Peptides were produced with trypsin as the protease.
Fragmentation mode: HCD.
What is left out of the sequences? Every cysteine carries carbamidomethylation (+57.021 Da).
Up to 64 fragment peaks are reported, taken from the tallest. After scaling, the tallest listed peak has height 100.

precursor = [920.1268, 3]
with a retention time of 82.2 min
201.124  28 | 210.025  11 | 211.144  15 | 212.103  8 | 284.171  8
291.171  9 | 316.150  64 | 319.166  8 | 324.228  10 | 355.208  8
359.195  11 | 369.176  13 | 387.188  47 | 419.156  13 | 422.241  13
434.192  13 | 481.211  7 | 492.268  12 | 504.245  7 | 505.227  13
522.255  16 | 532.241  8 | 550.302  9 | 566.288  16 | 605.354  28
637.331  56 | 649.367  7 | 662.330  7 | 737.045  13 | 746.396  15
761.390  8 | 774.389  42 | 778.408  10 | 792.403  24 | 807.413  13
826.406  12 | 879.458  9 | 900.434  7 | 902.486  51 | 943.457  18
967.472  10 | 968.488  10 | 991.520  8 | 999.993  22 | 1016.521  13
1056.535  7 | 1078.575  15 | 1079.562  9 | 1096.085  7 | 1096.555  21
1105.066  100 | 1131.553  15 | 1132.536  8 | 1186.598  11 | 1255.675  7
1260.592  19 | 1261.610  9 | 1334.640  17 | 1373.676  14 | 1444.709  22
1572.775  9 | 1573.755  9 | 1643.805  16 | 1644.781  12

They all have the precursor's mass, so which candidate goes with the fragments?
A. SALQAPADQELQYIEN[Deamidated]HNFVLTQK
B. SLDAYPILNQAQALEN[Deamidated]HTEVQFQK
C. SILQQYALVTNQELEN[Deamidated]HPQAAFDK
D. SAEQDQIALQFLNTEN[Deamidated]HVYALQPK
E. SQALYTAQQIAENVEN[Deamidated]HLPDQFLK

Best fit: B
b and y ions matched in the spectrum: 0 for A, 20 for B, 1 for C, 0 for D and 1 for E.

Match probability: 0.99
Assigned peaks:
| m/z | ion |
|---|---|
| 422.241 | y3+ |
| 550.302 | y4+ |
| 649.367 | y5+ |
| 778.408 | y6+ |
| 879.458 | y7+ |
| 1016.521 | y8+ |
| 1131.553 | y9+ |
| 1260.592 | y10+ |
| 1373.676 | y11+ |
| 1444.709 | y12+ |
| 1572.775 | y13+ |
| 1643.805 | y14+ |
| 943.457 | y16++ |
| 999.993 | y17++ |
| 1056.535 | y18++ |
| 1105.066 | y19++ |
| 201.124 | b2+ |
| 316.150 | b3+ |
| 387.188 | b4+ |
| 1186.598 | b11+ |
| 761.390 | y6-NH3+ |
| 1096.555 | y19-NH3++ |
| 369.176 | b4-H2O+ |
| 532.241 | b5-H2O+ |
| 359.195 | a4+ |
| 211.144 | internal PI |
| 324.228 | internal PIL |
| 504.245 | internal EVQF |